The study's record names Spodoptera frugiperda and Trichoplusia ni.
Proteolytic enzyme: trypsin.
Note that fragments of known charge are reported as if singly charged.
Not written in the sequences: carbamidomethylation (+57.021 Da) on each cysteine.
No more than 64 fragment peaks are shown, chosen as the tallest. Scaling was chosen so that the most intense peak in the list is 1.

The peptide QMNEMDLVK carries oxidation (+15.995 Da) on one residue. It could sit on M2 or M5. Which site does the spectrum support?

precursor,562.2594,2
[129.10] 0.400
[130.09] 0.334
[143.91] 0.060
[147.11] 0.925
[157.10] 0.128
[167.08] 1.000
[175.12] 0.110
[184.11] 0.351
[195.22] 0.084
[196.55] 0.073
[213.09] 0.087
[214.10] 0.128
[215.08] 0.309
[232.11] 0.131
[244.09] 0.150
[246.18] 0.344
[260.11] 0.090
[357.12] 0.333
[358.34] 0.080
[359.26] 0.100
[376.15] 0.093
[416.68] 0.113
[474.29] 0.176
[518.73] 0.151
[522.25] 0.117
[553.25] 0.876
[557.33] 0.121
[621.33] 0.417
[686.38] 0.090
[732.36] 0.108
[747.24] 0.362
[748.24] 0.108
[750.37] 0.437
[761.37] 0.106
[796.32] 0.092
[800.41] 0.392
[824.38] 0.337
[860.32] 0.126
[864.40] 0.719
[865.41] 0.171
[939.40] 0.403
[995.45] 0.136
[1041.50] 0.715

Site = M5; peptide = QMNEM(ox)DLVK. Modification at M5 explains y5 at 621.33, y6 at 750.37 and y7 at 864.40; modification at M2 does not.

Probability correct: 0.99
Ions assigned: 129.10 (y1-H2O) | 130.09 (y1-NH3) | 147.11 (y1) | 232.11 (a2) | 244.09 (int NE) | 246.18 (y2) | 260.11 (b2) | 357.12 (b3-NH3) | 359.26 (y3) | 376.15 (int M(ox)DL) | 474.29 (y4) | 553.25 (prec-H2O²⁺) | 557.33 (y5-CH4SO) | 621.33 (y5) | 686.38 (y6-CH4SO) | 732.36 (y6-H2O) | 747.24 (b6-H2O) | 748.24 (b6-NH3) | 750.37 (y6) | 800.41 (y7-CH4SO) | 860.32 (b7-H2O) | 864.40 (y7) | 995.45 (y8)